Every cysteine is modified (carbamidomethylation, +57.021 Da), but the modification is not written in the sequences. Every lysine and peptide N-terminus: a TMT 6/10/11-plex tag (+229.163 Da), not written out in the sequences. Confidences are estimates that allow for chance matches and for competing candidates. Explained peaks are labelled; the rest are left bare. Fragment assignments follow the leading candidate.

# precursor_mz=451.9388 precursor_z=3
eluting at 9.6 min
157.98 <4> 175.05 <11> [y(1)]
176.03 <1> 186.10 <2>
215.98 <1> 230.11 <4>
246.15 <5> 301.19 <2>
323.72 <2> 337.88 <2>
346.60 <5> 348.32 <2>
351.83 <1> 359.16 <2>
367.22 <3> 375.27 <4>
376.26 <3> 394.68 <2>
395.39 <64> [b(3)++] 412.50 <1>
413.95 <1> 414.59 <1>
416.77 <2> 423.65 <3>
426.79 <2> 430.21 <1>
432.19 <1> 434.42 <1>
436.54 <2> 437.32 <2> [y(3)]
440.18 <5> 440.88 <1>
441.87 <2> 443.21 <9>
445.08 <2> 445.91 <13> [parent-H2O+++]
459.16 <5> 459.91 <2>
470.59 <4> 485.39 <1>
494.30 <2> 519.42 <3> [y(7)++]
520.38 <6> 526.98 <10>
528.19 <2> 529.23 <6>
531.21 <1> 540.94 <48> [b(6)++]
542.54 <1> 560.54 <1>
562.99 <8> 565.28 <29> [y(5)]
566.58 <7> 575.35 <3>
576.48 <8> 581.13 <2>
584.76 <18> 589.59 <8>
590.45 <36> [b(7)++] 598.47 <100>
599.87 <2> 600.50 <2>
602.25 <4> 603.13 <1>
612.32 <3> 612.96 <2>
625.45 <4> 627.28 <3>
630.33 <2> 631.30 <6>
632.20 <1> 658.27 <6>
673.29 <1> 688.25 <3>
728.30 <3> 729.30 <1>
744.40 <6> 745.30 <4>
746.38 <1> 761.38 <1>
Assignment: SKDGAYVR - almost certain, 98%
Formula: C54[13C]8H102N14[15N]2O17
Explained intensity: 38%
Bond coverage: 5 of 7
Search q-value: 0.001
Protein: Pyruvate dehydrogenase E1 component (aceE, P0AFG9)
Protein positions: 328-335
Neutral mass: 1352.795 Da
Order not shown by the fragments: K2-D3, G4-A5

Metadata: The biological source of the sample is Escherichia coli. Digestion protease: trypsin. Acquisition: CID on Orbitrap Fusion. Fragment m/z values are accurate only to about 0.5.